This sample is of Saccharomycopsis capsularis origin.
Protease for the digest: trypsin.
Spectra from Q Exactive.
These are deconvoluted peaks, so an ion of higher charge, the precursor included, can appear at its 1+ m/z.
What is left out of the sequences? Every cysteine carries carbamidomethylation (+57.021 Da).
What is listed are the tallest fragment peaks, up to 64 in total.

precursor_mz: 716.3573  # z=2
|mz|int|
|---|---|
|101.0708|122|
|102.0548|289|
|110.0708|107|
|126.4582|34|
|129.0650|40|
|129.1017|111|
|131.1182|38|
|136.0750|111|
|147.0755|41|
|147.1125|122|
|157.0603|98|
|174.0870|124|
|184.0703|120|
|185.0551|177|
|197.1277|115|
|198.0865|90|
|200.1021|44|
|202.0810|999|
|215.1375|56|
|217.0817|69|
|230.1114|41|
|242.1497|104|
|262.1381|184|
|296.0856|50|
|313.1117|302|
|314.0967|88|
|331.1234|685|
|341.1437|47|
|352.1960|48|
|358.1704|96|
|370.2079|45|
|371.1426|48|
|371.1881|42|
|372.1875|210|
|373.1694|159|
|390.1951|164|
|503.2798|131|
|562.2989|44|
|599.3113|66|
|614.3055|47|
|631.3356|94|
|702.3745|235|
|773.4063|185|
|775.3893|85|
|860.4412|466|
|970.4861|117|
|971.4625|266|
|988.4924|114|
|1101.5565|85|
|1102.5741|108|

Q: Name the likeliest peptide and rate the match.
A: NSEIQSAAQIQDK
Posterior probability: 99%

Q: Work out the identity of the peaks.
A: imm. Q 101.0708, imm. E 102.0548, y1-H2O 129.1017, y1 147.1125, a2 174.0870, b2-H2O 184.0703, b2-NH3 185.0551, internal-AQ 200.1021, b2 202.0810, internal-SE 217.0817, internal-SAA 230.1114, internal-IQ 242.1497, y2 262.1381, b3-H2O 313.1117, b3-NH3 314.0967, b3 331.1234, internal-QSAA 358.1704, internal-QIQ 370.2079, internal-EIQ 371.1881, y3-H2O 372.1875, y3-NH3 373.1694, y3 390.1951, y4 503.2798, y5-NH3 614.3055, y5 631.3356, y6 702.3745, y7 773.4063, y8 860.4412, y9-H2O 970.4861, y9-NH3 971.4625, y9 988.4924